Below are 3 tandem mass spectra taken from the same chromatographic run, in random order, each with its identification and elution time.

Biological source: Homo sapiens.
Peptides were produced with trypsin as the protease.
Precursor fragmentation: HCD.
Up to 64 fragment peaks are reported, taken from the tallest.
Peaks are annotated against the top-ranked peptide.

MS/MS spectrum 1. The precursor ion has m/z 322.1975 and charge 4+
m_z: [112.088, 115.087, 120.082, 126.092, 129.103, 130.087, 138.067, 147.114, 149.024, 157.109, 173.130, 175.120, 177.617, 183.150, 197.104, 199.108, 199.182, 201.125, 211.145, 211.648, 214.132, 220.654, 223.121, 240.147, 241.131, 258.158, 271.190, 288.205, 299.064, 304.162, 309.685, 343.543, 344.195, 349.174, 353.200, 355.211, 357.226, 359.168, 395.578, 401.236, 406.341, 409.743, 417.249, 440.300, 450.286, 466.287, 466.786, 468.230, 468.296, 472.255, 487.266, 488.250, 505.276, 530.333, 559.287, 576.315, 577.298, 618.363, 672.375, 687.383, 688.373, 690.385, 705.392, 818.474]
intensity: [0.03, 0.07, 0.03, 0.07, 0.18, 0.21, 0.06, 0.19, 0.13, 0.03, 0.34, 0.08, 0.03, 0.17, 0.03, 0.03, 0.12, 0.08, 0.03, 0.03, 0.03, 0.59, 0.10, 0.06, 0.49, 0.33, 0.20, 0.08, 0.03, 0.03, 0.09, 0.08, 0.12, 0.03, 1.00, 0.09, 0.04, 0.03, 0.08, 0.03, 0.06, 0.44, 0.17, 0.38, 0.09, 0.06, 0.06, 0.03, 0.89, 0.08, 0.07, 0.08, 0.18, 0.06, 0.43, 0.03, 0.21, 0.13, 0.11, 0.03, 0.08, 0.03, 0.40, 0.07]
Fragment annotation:
y(1)+ +K 147.114
y(3)+ +SD 349.174
y(4)+ +R 505.276
y(5)+ +I 618.363
y(5)++ 309.685
y(6)+ +S 705.392
y(6)++ 353.200
y(7)+ +L 818.474
y(7)++ 409.743
y(8)++ +L 466.287
y(9)+++ +P 343.543
y(10)+++ +R 395.578
b(2)+ +TR 258.158
b(3)+ +P 355.211
b(4)+ +L 468.296
y(1)-H2O+ 129.103
y(1)-NH3+ 130.087
y(4)-H2O+ 487.266
y(4)-NH3+ 488.250
y(6)-H2O+ 687.383
y(6)-NH3+ 688.373
y(6)-H2O++ 344.195
b(2)-H2O+ 240.147
b(2)-NH3+ 241.131
b(4)-H2O+ 450.286
a(4)+ 440.300
internal LS-CO 173.130
internal PL-CO 183.150
internal LS 201.125
internal PL 211.145
internal SIR 357.226
internal RSD 359.168
internal IRSD 472.255
imm. R-NH3 112.088
y(8)++ isotope 466.786
ID: TRPLLSIRSDK (very strong)
Retention time: 34.9 min

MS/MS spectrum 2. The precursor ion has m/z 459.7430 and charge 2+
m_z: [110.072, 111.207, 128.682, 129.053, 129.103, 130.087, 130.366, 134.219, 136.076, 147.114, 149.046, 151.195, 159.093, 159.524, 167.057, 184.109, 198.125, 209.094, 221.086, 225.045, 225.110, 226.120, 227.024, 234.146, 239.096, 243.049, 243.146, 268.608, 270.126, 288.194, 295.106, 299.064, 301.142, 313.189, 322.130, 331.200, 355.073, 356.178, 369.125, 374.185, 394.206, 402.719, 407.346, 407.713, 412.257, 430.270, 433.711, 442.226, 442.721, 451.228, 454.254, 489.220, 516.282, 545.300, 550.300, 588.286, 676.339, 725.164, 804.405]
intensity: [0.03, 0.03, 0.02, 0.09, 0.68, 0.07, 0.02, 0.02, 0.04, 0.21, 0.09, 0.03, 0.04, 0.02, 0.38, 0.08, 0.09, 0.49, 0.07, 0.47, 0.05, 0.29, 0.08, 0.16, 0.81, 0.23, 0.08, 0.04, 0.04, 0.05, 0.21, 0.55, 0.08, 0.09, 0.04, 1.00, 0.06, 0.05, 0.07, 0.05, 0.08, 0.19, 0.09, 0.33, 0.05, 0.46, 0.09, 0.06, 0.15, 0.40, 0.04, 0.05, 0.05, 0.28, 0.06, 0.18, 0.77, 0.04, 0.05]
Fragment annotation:
y(1)+ +K 147.114
y(2)+ +S 234.146
y(3)+ +P 331.200
y(4)+ +V 430.270
y(5)+ +D 545.300
y(6)+ +M 676.339
y(7)++ +K 402.719
b(2)+ +NK 243.146
b(3)+ +M 374.185
b(4)+ +D 489.220
b(5)+ +V 588.286
y(1)-H2O+ 129.103
y(1)-NH3+ 130.087
y(3)-H2O+ 313.189
y(4)-H2O+ 412.257
y(7)-NH3++ 394.206
b(2)-NH3+ 226.120
b(3)-H2O+ 356.178
precursor-NH3++ 451.228
ID: NKMDVPSK (very strong)
Retention time: 24.7 min

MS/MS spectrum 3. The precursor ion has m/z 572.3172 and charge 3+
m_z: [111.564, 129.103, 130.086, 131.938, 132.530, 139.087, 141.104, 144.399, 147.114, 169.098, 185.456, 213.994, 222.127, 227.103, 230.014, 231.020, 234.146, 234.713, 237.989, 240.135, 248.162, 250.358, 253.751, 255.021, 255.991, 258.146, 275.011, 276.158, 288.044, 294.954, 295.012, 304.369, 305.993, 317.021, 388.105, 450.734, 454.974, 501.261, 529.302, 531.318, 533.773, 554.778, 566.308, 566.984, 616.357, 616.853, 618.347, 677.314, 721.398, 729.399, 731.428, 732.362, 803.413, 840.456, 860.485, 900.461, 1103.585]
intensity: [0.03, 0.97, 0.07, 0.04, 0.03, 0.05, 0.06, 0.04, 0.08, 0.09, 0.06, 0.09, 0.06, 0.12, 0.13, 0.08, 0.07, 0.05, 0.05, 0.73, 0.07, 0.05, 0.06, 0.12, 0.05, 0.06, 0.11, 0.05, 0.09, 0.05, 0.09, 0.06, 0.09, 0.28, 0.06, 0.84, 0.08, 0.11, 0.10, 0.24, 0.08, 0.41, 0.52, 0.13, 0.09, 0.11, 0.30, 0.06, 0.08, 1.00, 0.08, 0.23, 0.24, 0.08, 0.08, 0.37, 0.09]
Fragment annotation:
y(1)+ +K 147.114
y(2)+ +T 248.162
y(5)+ +PSV 531.318
y(6)+ +S 618.347
y(7)+ +I 731.428
y(8)+ +E 860.485
y(10)+ +DK 1103.585
y(11)++ +K 616.357
y(13)++ +PE 729.399
y(14)+++ +K 529.302
b(2)+ +EK 258.146
y(1)-H2O+ 129.103
y(1)-NH3+ 130.086
b(2)-H2O+ 240.135
b(3)-H2O++ 169.098
precursor-H2O+++ 566.308
y(11)++ isotope 616.853
ID: EKPEKDKEISPSVTK (very strong)
Retention time: 25.1 min